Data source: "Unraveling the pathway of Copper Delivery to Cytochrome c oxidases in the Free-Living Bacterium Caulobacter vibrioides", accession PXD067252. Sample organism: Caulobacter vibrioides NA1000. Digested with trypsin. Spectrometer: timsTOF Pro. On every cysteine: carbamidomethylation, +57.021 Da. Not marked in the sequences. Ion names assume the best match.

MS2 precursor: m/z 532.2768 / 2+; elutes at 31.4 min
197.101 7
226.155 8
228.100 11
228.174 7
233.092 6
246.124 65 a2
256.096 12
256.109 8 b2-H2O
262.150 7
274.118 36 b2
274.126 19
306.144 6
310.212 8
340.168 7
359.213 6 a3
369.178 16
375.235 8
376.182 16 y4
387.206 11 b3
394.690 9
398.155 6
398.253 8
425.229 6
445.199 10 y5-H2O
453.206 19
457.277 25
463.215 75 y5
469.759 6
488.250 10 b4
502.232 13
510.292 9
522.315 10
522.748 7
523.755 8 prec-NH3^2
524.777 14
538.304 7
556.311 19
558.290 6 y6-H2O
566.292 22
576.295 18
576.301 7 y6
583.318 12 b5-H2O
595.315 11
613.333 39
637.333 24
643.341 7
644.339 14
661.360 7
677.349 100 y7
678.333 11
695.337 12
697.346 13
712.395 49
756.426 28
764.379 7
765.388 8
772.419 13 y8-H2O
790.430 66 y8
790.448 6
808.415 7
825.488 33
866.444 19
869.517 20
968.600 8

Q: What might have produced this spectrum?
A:
1. CLITLSN[+0.9840]GGK (highly likely, 95%)

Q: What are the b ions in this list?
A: b2, b3 and b4.

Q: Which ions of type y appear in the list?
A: y4, y5, y6, y7 and y8.

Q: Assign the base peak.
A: Peak m/z 677.349 -> y7: the last 7 residues (TLSNGGK), charge 1+.